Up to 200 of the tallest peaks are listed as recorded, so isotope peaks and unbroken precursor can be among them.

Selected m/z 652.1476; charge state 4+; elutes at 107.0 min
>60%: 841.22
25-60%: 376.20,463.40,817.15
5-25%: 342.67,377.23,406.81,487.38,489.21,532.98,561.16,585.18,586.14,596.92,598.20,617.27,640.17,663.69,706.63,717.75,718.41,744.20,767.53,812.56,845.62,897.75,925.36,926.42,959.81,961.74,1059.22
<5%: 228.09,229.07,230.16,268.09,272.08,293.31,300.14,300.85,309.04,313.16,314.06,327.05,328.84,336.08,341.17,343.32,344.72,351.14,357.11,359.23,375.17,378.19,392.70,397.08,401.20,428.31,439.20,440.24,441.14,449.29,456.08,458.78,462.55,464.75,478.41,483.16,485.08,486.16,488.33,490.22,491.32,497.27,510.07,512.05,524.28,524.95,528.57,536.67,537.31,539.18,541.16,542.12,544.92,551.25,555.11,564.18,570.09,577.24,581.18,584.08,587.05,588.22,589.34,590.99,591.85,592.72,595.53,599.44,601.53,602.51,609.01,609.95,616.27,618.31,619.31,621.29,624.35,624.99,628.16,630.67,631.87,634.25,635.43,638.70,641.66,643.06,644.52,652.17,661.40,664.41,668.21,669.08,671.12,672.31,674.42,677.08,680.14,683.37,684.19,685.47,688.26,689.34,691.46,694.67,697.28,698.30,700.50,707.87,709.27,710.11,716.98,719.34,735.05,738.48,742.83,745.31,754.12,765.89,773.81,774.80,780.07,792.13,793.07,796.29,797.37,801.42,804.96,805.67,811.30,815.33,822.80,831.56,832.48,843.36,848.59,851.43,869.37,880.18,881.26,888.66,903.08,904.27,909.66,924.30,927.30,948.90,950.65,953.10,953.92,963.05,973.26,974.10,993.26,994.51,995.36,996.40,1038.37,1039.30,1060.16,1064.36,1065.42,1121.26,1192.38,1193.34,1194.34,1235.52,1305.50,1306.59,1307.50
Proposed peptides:
  [+229.1629]-AGQVVQIPVAEIVVGDIAQIK[+229.1629] [secure]
Mods: a TMT 6/10/11-plex tag on the N-terminus and a TMT 6/10/11-plex tag on K21
Molecular formula: C113[13C]8H207N27[15N]2O33
Calculated monoisotopic mass: 2604.5620 Da
Mass error: -0.3 ppm
Matched intensity: 65%
Bonds covered: 15 of 20
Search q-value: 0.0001
Protein's organism: Mus musculus
Observed mass: 2604.561 Da
Peak assignments:
342.67: b5++
376.20: y1
377.23: y1 13C
406.81: b6++
458.78: y6++
463.40: b7++
486.16: b3
489.21: y2
490.22: y2 13C
536.67: y8++
585.18: b4
586.14: b4 13C
596.92: b10++
617.27: y3
618.31: y3 13C
643.06: y10++
661.40: b11++
684.19: b5
688.26: y4
689.34: y4 13C
717.75: b12++
767.53: b13++
812.56: b6
817.15: b14++
841.22: y14++
845.62: b15++
897.75: y15++
925.36: b7
926.42: b7 13C
961.74: y16++
1059.22: b19++

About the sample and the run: This sample is of Mus musculus origin. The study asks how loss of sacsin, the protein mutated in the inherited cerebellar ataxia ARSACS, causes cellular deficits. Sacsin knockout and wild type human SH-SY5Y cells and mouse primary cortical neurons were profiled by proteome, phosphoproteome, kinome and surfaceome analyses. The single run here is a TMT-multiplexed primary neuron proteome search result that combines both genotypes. The proteins had been digested by trypsin. Fragmentation | CID. Fragment m/z values are accurate only to about 0.5.